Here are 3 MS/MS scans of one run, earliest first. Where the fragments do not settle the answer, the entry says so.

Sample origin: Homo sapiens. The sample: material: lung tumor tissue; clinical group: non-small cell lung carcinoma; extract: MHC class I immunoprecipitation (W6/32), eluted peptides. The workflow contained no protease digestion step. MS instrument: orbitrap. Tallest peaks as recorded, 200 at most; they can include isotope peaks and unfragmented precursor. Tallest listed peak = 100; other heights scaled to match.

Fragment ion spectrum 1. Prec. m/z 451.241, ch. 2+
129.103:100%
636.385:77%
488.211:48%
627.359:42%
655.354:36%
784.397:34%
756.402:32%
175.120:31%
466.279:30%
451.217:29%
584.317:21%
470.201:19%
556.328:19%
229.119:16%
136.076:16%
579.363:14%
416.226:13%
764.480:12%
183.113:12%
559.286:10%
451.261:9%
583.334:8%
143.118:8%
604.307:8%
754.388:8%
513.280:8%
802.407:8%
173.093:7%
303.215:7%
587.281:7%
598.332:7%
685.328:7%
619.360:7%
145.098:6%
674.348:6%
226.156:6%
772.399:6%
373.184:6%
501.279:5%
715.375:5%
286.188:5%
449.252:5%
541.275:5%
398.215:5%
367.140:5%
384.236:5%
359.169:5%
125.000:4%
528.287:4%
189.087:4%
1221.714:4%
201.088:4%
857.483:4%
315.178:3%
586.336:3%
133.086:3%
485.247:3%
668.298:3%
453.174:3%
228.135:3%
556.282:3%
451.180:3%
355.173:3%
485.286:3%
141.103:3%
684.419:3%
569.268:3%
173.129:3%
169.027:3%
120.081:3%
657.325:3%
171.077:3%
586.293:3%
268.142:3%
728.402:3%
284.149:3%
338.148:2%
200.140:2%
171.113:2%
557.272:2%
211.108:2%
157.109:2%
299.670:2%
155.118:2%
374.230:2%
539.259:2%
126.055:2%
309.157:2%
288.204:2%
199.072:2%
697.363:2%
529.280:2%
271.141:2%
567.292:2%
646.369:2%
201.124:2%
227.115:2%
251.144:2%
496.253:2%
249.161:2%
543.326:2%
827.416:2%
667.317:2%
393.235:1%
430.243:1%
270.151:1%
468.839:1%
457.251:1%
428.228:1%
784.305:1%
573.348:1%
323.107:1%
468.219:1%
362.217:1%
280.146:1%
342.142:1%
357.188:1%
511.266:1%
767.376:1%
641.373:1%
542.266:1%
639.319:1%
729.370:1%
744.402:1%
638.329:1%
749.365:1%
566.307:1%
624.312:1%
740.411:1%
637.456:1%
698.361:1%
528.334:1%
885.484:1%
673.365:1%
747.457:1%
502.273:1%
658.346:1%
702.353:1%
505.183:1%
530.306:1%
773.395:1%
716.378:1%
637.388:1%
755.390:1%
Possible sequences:
1) VQREAAEV (very strong)
Monoisotopic mass: 900.4665 Da
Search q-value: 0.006
Taxon: Homo sapiens
Peak labels: 200.140 a2, 211.108 b2-17, 228.135 b2, 229.119 y2-18, 284.149 b5-17(2+), 384.236 b3, 485.286 a4, 496.253 b4-17, 513.280 b4, 566.307 b5-18, 567.292 b5-17, 584.317 b5, 627.359 a6, 638.329 b6-17, 655.354 b6, 657.325 y6-17, 674.348 y6, 756.402 a7, 767.376 b7-17, 784.397 b7, 802.407 y7

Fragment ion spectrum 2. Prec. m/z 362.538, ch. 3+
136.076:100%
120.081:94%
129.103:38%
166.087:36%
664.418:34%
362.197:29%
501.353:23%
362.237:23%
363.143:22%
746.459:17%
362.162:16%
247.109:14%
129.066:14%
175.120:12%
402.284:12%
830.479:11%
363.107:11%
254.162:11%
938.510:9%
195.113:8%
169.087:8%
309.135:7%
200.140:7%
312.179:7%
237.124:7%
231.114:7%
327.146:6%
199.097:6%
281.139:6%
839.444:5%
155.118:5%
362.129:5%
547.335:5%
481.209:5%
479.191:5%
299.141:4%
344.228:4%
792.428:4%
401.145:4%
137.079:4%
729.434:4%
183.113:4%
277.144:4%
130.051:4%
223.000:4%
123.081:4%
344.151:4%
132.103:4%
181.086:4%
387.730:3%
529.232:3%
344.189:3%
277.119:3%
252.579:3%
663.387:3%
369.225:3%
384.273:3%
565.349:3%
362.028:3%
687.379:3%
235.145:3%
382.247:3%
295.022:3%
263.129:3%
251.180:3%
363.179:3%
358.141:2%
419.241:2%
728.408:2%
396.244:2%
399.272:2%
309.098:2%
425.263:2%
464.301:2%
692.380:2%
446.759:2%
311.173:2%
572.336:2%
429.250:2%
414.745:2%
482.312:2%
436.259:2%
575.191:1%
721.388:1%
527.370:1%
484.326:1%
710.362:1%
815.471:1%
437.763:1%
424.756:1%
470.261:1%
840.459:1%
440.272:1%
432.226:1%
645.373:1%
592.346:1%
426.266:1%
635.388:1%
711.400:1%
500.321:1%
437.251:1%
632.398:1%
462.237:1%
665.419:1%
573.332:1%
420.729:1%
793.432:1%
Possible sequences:
1) KAKAKTYEF (strong)
Monoisotopic mass: 1084.5917 Da
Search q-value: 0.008
Taxon: Homo sapiens
Peak labels: 120.081 Imm-F, 136.076 Imm-Y, 137.079 Imm-Y M+1, 166.087 y1, 183.113 b2-17, 200.140 b2, 277.119 y2-18, 382.247 b4-17, 387.730 b7-17(2+), 396.244 b7(2+), 399.272 b4, 527.370 b5

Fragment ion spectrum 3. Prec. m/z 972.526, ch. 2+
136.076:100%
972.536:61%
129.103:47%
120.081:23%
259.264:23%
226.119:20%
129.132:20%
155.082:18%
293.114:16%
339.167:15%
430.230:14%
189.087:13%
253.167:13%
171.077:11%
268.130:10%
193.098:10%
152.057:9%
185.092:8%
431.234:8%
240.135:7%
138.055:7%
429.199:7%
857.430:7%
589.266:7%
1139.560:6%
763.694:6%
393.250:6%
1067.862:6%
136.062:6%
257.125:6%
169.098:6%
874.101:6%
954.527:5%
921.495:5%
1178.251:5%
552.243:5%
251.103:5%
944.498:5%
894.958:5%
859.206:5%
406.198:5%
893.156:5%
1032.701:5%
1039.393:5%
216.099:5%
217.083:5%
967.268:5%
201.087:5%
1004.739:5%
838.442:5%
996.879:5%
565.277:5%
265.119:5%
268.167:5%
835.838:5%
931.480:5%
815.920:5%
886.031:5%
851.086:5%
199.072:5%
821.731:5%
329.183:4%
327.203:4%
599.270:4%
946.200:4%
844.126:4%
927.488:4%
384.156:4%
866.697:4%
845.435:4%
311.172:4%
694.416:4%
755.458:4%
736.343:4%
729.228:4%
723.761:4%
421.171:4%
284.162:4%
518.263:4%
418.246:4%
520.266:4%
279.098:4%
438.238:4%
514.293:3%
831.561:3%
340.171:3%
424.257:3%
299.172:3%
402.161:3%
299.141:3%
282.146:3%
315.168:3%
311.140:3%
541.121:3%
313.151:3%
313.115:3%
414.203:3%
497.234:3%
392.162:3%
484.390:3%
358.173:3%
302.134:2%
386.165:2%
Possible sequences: no confident match